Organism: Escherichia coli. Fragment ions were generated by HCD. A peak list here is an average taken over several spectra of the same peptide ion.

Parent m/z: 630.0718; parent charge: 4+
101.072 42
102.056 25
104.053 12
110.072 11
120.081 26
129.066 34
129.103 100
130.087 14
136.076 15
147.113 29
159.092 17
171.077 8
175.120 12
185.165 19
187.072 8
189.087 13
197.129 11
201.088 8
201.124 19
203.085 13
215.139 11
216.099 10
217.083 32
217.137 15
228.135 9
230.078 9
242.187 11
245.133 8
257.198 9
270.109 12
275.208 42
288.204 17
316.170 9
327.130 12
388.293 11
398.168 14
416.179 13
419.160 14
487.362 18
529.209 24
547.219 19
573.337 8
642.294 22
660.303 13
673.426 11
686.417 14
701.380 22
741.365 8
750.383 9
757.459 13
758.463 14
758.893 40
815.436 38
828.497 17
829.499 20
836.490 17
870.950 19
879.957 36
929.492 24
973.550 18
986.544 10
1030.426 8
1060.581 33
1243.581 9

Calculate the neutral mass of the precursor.
2516.258 Da, i.e. (m/z − 1.00728) × 4.

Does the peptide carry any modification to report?
No modifications to list.

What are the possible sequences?
GASEAMIVELDNNLSHYADVIKK, 99%

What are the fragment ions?
101.07 is a2, 102.06 is imm(E), 104.05 is imm(M), 110.07 is imm(H), 129.07 is b2, 129.10 is y1-H2O, 130.09 is y1-NH3, 136.08 is imm(Y), 147.11 is y1, 187.07 is int(AD), 189.09 is int(SE-CO), 201.09 is int(EA), 201.12 is int(LS), 203.09 is int(AM), 216.10 is b3, 217.08 is int(SE), 217.14 is int(MI-CO), 228.14 is int(NL), 230.08 is int(DN), 242.19 is int(IK), 245.13 is int(MI), 257.20 is y2-H2O, 275.21 is y2, 316.17 is int(AMI), 327.13 is b4-H2O, 388.29 is y3, 398.17 is b5-H2O, 416.18 is b5, 419.16 is int(SEAM), 487.36 is y4, 529.21 is b6-H2O, 547.22 is b6, 642.29 is b7-H2O, 660.30 is b7, 673.43 is y6, 701.38 is y12(2+), 741.37 is b8-H2O, 750.38 is y13-NH3(2+), 758.89 is y13(2+), 815.44 is y14(2+), 836.49 is y7, 870.95 is y15-H2O(2+), 879.96 is y15(2+), 929.49 is y16(2+), 973.55 is y8, 1060.58 is y9

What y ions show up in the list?
y1, y2, y3, y4, y6, y7, y8, y9, y12, y13, y14, y15 and y16.

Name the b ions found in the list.
b2, b3, b5, b6 and b7.

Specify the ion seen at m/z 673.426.
You are looking at y6 at m/z 673.426, which corresponds to the last 6 residues (ADVIKK), charge 1+.